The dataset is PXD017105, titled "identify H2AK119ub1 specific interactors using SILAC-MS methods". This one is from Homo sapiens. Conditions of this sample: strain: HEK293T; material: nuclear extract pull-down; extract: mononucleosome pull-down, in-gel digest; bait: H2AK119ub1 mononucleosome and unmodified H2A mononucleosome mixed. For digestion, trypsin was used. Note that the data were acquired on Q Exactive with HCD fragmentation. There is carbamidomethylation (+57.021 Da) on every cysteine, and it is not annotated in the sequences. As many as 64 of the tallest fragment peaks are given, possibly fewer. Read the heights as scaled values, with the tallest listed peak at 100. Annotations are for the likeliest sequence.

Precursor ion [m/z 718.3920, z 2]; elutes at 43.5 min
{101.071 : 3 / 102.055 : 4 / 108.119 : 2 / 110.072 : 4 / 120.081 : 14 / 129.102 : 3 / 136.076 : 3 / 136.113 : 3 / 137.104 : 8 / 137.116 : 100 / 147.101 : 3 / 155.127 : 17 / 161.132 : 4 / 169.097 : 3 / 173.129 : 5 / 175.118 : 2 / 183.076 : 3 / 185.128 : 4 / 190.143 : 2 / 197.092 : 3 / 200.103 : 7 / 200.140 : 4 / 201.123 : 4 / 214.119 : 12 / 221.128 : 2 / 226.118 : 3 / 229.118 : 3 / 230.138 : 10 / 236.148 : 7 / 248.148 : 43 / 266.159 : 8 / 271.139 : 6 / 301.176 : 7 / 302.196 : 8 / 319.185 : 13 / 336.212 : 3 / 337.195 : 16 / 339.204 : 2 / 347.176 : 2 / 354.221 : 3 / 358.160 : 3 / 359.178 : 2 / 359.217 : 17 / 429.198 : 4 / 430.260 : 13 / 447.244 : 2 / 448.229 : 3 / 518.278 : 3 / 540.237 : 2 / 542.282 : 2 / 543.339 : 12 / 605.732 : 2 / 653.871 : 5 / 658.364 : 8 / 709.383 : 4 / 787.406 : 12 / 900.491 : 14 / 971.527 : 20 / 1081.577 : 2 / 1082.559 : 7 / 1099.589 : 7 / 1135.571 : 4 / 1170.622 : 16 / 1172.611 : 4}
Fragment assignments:
  137.12 y1-H2O
  248.15 b2-H2O
  971.53 y9
  155.13 y1
  359.22 y3
  337.20 b3
  1170.62 y11
  900.49 y8
  120.08 imm(F)
  319.19 b3-H2O
  787.41 y7
  543.34 y5
  266.16 b2
  302.20 y2
  658.36 y6
  1099.59 y10
  1082.56 y10-NH3
  200.10 AQ internal
  271.14 AQA internal
  653.87 y12 2+
  201.12 DL-CO internal
  429.20 ALED internal
  102.06 a1
  709.38 precursor-H2O 2+
  185.13 AL internal
  336.21 K[+8.0142]AQ internal
  358.16 LED internal
  101.07 imm(Q)
  229.12 DL internal
  518.28 b5-H2O
  448.23 b4-NH3
  1081.58 y10-H2O
  447.24 b4-H2O
Top candidate: EK[+8.0142]AQALEDLAGFK[+8.0142]
Assignment confidence: very strong, 99%
Alternatives: none found
Modifications: a heavy SILAC label on K2 and a heavy SILAC label on K13
Molecular formula: C51[13C]12H102N12[15N]4O21
Calculated mass: 1434.7689 Da
Backbone bonds with an ion: 11 of 12
Organism: Homo sapiens
Precursor neutral mass: 1434.769 Da